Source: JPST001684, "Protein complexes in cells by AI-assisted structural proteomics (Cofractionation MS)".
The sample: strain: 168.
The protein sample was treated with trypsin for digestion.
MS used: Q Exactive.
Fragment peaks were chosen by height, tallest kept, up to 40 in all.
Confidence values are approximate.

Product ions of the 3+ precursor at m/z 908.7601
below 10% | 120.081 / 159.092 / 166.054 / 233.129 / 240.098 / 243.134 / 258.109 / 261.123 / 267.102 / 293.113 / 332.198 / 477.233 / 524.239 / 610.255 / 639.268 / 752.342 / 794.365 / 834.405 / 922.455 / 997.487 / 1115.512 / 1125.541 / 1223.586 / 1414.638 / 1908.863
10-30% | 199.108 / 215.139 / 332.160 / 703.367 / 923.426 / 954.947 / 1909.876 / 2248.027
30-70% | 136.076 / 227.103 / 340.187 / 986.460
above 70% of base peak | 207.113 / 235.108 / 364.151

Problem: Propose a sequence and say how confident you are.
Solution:
1. AYELPELPYAYDALEPHIDKETM(+15.99) (0.99)

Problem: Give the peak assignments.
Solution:
* 235.108 = b2
* 207.113 = a2
* 364.151 = b3
* 227.103 = int PE
* 340.187 = int ELP
* 986.460 = y8
* 136.076 = imm Y
* 954.947 = y16++
* 332.160 = int PYA
* 2248.027 = y19
* 199.108 = int PE-CO
* 215.139 = int EL-CO
* 243.134 = int EL
* 1115.512 = y9
* 477.233 = b4
* 233.129 = int PY-CO
* 267.102 = y2
* 293.113 = int YE
* 166.054 = y1
* 610.255 = int PYAYD
* 524.239 = y4
* 261.123 = int PY
* 639.268 = y5
* 752.342 = y6
* 1908.863 = y16
* 1414.638 = y12

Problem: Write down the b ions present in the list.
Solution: b2, b3 and b4.

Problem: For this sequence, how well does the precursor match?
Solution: Error in ppm: -3.4 (calculated m/z 908.7632).

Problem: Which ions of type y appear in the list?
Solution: y1, y2, y4, y5, y6, y8, y9, y12, y16 and y19.